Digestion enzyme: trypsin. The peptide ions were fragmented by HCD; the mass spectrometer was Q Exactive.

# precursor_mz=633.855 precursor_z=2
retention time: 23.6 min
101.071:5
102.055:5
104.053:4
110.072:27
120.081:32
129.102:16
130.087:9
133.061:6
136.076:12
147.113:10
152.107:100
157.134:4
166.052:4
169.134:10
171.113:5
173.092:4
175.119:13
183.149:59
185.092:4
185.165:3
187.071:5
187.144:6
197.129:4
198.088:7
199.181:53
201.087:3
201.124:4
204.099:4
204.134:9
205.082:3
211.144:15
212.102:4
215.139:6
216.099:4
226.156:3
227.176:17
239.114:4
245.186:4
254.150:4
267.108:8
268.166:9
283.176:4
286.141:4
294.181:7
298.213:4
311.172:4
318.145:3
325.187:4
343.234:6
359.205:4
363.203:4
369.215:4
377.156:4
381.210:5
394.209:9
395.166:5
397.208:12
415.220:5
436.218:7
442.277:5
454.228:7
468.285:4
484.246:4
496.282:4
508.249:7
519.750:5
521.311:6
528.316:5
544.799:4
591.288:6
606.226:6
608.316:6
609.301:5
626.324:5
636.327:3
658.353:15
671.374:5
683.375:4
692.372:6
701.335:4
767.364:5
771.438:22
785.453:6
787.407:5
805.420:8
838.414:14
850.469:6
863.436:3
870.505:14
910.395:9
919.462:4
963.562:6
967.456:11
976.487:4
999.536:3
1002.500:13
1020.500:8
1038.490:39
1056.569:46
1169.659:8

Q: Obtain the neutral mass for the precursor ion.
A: Result 1265.695 Da; calc: (m/z − 1.00728) × 2.

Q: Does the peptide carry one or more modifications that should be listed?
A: Yes. On the peptide: crotonylation on K10.

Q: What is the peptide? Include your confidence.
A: PIGEVLSEAK(+68.03)R
Conf.: 90%
Other candidates: none found

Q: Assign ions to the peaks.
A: 102.055 = immonium E, 175.119 = y1, 183.149 = a2, 211.144 = b2, 268.166 = b3, 286.141 = int(GEV), 369.215 = a4, 397.208 = b4, 442.277 = y3, 468.285 = a5, 496.282 = b5, 658.353 = y5, 771.438 = y6, 870.505 = y7, 1056.569 = y9, 1169.659 = y10